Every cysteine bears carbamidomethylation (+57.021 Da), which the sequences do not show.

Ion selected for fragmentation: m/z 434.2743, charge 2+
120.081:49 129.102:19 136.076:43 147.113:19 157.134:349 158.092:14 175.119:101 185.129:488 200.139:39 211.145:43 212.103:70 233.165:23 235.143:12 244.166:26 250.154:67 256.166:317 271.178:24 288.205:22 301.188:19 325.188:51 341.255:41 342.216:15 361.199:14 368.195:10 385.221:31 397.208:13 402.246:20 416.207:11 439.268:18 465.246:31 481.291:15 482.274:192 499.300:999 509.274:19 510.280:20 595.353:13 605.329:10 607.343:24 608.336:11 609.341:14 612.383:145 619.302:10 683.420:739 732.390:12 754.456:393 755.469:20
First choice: LAALPVAGR
Posterior probability: 0.99
Formula: C39H70N12O10; Monoisotopic mass: 866.5338 Da; Explained intensity: 86%; Cleavages seen: 6 of 8; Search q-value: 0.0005; Protein: Syntaxin-17 (Stx17, Q9D614); Species: Mus musculus; Observed mass: 866.534 Da; Order not fixed by the main ion series: V6-G8
Matched peaks: y1 at 175.12, y4 at 402.25, y5 at 499.30, y5²⁺ at 250.15, y6 at 612.38, y7 at 683.42, y7²⁺ at 342.22, y8 at 754.46, b2 at 185.13, b3 at 256.17, y1-NH3 at 158.09, y4-NH3 at 385.22, y5-NH3 at 482.27, y6-NH3 at 595.35, a2 at 157.13, LP internal at 211.15, PVAG internal at 325.19

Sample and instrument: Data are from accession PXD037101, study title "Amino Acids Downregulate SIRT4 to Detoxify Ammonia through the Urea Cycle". The specimen is from Mus musculus. Experimental condition: material: liver; extract: carbamyl-lysine peptide immunoenrichment. The protease used was trypsin. The instrument was Orbitrap Fusion Lumos, and the fragmentation method was HCD.